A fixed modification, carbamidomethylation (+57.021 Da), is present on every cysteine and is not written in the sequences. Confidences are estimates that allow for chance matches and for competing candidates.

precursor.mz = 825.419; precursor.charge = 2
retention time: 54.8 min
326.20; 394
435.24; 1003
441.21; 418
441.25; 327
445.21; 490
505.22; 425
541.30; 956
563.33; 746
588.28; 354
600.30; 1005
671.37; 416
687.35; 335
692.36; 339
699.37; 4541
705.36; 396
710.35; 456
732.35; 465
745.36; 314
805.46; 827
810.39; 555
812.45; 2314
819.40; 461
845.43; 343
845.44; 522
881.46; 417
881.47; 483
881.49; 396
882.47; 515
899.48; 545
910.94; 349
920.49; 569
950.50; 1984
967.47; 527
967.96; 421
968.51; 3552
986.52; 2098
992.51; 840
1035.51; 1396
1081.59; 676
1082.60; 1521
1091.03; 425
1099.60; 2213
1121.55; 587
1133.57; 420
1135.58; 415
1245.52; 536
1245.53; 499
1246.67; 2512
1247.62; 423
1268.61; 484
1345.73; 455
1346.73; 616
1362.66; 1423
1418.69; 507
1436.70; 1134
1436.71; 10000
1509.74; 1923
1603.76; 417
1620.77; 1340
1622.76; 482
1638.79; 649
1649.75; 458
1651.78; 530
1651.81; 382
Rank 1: NVPAFEFLNLENDK (90%)
PTMs: none
Molecular formula: C75H112N18O24
Theoretical neutral mass: 1648.8097 Da
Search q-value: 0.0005
Observed mass: 1648.823 Da
Assigned peaks:
505.22  y4
732.35  y6 +NL
845.43  y7 +L
992.51  y8 +F
1121.55  y9 +E
1268.61  y10 +F
1436.70  y12 +PA
600.30  y5-18
1418.69  y12-18
710.35  y12-17^2+
Looks chimeric with: KENDLVISSIFVNPTQFNNVDDLEKYPR (4+), giving y4 563.33, b6 699.37, y6 805.46, b7 812.45, b8 899.48, b9 986.52, y8 1035.51, b10 1099.60, b11 1246.67, b12 1345.73, y11 1362.66, y12 1509.74

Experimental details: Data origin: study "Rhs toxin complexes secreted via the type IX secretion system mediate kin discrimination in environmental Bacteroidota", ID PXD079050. Species: Chryseobacterium nematophagum. The sample: material: culture supernatant (secreted proteins); time: overnight culture; extract: TCA precipitation. Proteolytic enzyme: trypsin. The data come from timsTOF HT.